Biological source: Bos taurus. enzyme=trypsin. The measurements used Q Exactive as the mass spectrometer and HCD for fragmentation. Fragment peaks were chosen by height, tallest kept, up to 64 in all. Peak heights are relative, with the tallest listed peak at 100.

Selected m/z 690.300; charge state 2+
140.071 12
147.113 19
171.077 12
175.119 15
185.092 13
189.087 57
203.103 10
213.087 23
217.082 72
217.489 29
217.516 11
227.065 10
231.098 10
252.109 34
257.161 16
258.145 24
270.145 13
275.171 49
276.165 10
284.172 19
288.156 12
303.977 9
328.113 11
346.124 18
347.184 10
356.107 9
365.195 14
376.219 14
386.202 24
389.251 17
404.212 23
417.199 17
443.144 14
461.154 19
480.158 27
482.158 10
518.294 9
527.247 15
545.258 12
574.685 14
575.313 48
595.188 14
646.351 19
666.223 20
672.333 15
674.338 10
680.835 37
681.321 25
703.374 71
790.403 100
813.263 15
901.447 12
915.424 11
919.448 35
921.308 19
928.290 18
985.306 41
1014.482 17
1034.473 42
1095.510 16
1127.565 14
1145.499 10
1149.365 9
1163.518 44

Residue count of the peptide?
13 residues long.

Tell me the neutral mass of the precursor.
Applying (m/z − 1.00728) × 2 yields 1378.585 Da.

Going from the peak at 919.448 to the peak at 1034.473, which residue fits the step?
Delta = 115.025; match: aspartate (D) (residue mass 115.027).

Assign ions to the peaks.
175.119 -> y1; 189.087 -> a2; 217.082 -> b2; 276.165 -> y2; 328.113 -> b3-H2O; 346.124 -> b3; 389.251 -> y3; 443.144 -> b4-H2O; 461.154 -> b4; 518.294 -> y4; 575.313 -> y5; 646.351 -> y6; 703.374 -> y7; 790.403 -> y8; 919.448 -> y9; 1034.473 -> y10; 1145.499 -> y11-H2O; 1163.518 -> y11

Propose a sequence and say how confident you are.
SEEDESGAGELTR 0.99

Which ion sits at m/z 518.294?
The m/z 518.294 peak is y4, meaning the last 4 residues (ELTR), charge 1+.

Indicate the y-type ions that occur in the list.
y1, y2, y3, y4, y5, y6, y7, y8, y9, y10 and y11.